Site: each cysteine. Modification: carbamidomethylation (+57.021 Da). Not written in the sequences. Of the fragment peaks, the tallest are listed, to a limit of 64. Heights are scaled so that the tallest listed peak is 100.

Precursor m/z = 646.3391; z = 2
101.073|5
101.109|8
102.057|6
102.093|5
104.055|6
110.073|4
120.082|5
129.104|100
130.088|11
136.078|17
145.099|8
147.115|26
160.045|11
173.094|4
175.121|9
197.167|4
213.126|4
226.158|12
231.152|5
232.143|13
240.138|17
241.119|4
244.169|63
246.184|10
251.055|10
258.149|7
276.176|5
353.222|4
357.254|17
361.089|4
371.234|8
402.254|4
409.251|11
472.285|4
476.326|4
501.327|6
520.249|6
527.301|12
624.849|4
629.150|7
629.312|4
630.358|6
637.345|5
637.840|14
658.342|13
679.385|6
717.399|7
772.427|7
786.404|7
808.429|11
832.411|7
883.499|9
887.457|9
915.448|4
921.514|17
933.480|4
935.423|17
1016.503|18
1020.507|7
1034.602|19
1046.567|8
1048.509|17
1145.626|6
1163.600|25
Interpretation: KFEDNSVDLPK
Certainty: 0.99
PTMs: none; Calculated mass: 1290.6456 Da; Mass error: +14.0 ppm; Intensity explained: 47%; Backbone bonds with an ion: 7 of 10; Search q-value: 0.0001; Observed mass: 1290.664 Da; Stretches of unproven order: K1-F2, N5-V7
Fragment assignments:
101.073|5 [?]
101.109|8 [a1]
102.057|6 [Imm-E]
102.093|5 [?]
104.055|6 [?]
110.073|4 [?]
120.082|5 [Imm-F]
129.104|100 [y1-H2O]
130.088|11 [y1-NH3]
136.078|17 [?]
145.099|8 [?]
147.115|26 [y1]
160.045|11 [?]
173.094|4 [?]
175.121|9 [?]
197.167|4 [?]
213.126|4 [?]
226.158|12 [y2-H2O]
231.152|5 [?]
232.143|13 [?]
240.138|17 [?]
241.119|4 [?]
244.169|63 [y2]
246.184|10 [?]
251.055|10 [?]
258.149|7 [?]
276.176|5 [b2]
353.222|4 [?]
357.254|17 [y3]
361.089|4 [?]
371.234|8 [?]
402.254|4 [?]
409.251|11 [?]
472.285|4 [y4]
476.326|4 [?]
501.327|6 [?]
520.249|6 [b4]
527.301|12 [?]
624.849|4 [?]
629.150|7 [?]
629.312|4 [?]
630.358|6 [?]
637.345|5 [?]
637.840|14 [?]
658.342|13 [?]
679.385|6 [?]
717.399|7 [?]
772.427|7 [y7]
786.404|7 [?]
808.429|11 [?]
832.411|7 [?]
883.499|9 [?]
887.457|9 [y8]
915.448|4 [?]
921.514|17 [?]
933.480|4 [?]
935.423|17 [b8]
1016.503|18 [y9]
1020.507|7 [a9]
1034.602|19 [?]
1046.567|8 [?]
1048.509|17 [b9]
1145.626|6 [?]
1163.600|25 [?]
Probable second peptide in the scan: KEILENGVYVK (2+), giving 246.184 y2, 258.149 b2, 371.234 b3, 409.251 y3, 679.385 y6, 808.429 y7, 883.499 b8, 921.514 y8, 1034.602 y9, 1046.567 b9

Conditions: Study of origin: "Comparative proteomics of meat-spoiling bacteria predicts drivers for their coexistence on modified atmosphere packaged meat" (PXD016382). Digestion enzyme: trypsin. The measurements used Q Exactive HF-X as the mass spectrometer and HCD for fragmentation.